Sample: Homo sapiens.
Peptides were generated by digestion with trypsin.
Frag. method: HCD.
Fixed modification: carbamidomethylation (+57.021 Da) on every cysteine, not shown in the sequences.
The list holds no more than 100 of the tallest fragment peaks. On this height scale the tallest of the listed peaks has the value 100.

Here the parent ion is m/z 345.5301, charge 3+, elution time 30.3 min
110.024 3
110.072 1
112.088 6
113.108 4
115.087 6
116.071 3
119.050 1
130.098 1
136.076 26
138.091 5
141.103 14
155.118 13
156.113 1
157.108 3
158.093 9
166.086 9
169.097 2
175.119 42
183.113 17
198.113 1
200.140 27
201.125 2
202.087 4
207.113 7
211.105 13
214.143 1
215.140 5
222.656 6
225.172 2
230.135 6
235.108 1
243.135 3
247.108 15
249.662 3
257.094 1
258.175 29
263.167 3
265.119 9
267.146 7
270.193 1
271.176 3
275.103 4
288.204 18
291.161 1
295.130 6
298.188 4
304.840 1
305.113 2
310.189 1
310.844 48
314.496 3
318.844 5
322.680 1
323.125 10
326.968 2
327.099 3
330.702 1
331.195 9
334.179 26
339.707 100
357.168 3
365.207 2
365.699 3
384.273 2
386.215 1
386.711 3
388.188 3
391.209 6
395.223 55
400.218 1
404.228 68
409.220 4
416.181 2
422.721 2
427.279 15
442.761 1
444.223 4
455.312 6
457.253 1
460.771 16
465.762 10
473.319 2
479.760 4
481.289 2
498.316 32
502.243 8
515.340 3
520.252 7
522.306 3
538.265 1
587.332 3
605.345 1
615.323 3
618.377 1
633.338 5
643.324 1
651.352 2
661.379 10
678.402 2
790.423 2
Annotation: 339.707 (y5++) | 404.228 (y6++) | 395.223 (y6-H2O++) | 175.119 (y1) | 498.316 (y4-NH3) | 258.175 (y4++) | 200.140 (a2) | 136.076 (immonium Y) | 288.204 (y2) | 460.771 (y7++) | 427.279 (y3-NH3) | 211.105 (b2-NH3) | 661.379 (y5-NH3) | 331.195 (y5-NH3++) | 158.093 (y1-NH3) | 520.252 (internal EYAR) | 207.113 (internal YA-CO) | 391.209 (internal YAR) | 112.088 (immonium R-NH3) | 222.656 (y3++) | 215.140 (internal LE-CO) | 515.340 (y4) | 249.662 (y4-NH3++) | 243.135 (internal LE) | 157.108 (y1-H2O) | 271.176 (y2-NH3) | 790.423 (y6-NH3) | 678.402 (y5) | 270.193 (y2-H2O) | 214.143 (y3-NH3++) | 235.108 (internal YA)
Best candidate: NLEYARLR (99%)
Monoisotopic mass: 1033.5669 Da | Mass error: +1.5 ppm | Matched intensity: 62% | Cleavages seen: 7 of 7 | From protein: Serine hydroxymethyltransferase, cytosolic (SHMT1, P34896) | Protein's organism: Homo sapiens | Order taken from the database: none